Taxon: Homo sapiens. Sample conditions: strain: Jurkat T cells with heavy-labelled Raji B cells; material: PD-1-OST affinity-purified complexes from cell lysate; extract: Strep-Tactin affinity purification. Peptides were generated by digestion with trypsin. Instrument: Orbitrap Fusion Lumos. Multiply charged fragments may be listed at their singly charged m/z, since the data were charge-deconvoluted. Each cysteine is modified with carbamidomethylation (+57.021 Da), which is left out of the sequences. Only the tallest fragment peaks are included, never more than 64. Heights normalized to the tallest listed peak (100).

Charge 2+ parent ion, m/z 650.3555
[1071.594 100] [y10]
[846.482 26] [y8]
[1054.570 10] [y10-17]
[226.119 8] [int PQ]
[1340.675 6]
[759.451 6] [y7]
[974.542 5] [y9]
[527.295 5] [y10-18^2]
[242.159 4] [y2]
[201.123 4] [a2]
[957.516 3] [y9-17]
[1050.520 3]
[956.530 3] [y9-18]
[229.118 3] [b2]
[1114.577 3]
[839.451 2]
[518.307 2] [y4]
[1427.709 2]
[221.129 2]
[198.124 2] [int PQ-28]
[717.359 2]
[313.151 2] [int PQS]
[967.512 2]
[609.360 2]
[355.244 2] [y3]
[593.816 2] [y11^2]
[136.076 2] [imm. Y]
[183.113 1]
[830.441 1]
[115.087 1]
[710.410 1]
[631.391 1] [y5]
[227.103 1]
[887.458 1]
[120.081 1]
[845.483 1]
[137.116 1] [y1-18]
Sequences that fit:
1) LDPQSGALYISK(+8): 0.99
Mods: a heavy SILAC label on K12
Chemical formula: C52[13C]6H94N12[15N]2O19
Monoisotopic mass: 1298.6962 Da
Share of listed intensity explained: 85%
Bonds covered: 9 of 11
Species: Homo sapiens